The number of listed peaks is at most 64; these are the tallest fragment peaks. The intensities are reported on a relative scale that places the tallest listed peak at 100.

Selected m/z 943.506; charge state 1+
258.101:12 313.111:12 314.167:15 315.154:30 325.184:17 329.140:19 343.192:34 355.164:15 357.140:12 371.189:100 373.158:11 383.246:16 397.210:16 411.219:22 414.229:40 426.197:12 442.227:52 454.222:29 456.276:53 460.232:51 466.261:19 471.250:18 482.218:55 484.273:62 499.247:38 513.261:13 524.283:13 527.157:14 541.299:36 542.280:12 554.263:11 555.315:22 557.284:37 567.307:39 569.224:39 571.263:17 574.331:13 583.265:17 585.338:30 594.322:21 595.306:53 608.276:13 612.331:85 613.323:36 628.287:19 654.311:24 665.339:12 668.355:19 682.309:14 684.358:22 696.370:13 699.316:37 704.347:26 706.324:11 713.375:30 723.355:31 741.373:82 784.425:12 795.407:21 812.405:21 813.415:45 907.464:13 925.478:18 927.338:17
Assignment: AEGLLQEAL
Assignment confidence: 75%
Other possibilities: EQLLQEAI [20%]
The fragments do not clearly separate these candidates.
Precursor neutral mass: 942.499 Da
Fragment annotation under the best match:
258.101 → b3
314.167 → y3-H2O
329.140 → internal QEA
343.192 → a4
371.189 → b4
442.227 → y4-H2O
456.276 → a5
460.232 → y4
466.261 → b5-H2O
484.273 → b5
555.315 → y5-H2O
594.322 → b6-H2O
595.306 → b6-NH3
612.331 → b6
713.375 → a7
723.355 → b7-H2O
741.373 → b7
812.405 → b8
925.478 → precursor-H2O

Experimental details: Taxon: Homo sapiens. Sample details: material: pleural effusion cells; clinical group: epithelioid malignant pleural mesothelioma; extract: HLA class I peptides (W6/32 immunoprecipitation). Sample preparation did not include digestion with a protease. Spectra from Bruker Daltonics timsTOF series.